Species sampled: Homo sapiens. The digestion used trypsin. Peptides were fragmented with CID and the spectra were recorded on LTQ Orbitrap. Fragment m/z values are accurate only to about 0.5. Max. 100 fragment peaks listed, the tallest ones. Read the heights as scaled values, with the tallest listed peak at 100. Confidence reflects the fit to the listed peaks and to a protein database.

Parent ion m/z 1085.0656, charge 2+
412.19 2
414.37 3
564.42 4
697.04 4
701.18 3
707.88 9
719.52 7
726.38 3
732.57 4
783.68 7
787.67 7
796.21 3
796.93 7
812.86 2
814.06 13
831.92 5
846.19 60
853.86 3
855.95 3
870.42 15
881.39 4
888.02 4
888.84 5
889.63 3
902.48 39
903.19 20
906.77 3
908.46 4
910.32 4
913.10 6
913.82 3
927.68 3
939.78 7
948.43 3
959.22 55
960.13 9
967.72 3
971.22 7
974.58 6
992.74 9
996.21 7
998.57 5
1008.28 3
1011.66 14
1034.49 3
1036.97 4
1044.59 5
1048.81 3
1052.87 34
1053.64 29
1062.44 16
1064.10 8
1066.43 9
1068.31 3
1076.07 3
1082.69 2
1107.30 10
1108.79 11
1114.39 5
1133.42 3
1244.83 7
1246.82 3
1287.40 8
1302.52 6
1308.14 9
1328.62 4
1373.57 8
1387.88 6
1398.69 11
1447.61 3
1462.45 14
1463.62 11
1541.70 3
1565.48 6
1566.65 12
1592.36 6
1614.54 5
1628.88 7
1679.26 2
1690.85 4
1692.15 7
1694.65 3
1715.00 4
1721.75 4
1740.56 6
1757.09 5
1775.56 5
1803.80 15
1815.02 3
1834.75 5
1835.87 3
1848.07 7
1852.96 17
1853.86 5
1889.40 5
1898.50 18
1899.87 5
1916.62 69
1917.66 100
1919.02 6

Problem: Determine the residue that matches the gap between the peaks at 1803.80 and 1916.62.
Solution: The interval measures 112.82 and matches leucine or isoleucine (L/I), residue mass 113.08.

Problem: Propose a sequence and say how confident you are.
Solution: M(ox)EIVDHALHALTDEVIIPH
Est. probability: 0.99
Not ruled out: -

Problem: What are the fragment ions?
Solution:
y10 1107.30
y18^2 1011.66
b9 1062.44
b10 1133.42
b13 1462.45
b15 1690.85
b15^2 846.19
b16 1803.80
b16^2 902.48
b17 1916.62
b17^2 959.22
b13 M+1 1463.62
b17 M+1 1917.66

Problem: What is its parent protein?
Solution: Catenin delta-1 (CTNND1, O60716), residues 487 to 505.